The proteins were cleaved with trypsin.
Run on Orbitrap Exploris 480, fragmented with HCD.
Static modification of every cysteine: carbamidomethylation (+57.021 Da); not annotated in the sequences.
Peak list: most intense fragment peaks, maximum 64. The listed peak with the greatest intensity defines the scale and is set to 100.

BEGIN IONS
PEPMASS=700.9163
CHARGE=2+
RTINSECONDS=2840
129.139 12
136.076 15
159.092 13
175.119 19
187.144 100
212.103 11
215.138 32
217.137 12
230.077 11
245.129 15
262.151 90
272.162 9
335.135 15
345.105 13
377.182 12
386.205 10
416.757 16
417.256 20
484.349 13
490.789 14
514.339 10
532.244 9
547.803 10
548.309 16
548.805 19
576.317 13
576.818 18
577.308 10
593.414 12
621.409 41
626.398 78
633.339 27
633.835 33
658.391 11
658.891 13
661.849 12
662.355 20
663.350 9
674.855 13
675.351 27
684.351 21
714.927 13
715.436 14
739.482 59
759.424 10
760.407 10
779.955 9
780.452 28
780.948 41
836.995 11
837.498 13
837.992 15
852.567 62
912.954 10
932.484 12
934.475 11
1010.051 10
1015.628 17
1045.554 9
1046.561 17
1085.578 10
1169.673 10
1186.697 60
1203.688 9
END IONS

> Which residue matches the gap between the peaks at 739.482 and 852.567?
The interval measures 113.085 and matches leucine or isoleucine (L/I), residue mass 113.084.

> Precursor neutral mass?
It is 1399.818 Da, since (m/z − 1.00728) × 2 gives that value.

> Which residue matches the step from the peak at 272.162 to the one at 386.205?
The two peaks differ by 114.043; this matches asparagine (N), residue mass 114.043.

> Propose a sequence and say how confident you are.
TIGNYILPAVIAR (confident)

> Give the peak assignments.
187.144 a2; 626.398 y6; 852.567 y8; 1186.697 y11; 739.482 y7; 215.138 b2; 662.355 b6; 175.119 y1; 1015.628 y9; 136.076 imm. Y; 335.135 internal GNY; 1169.673 y11-NH3; 386.205 b4; 272.162 b3; 532.244 b5-NH3

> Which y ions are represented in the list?
y1, y6, y7, y8, y9 and y11.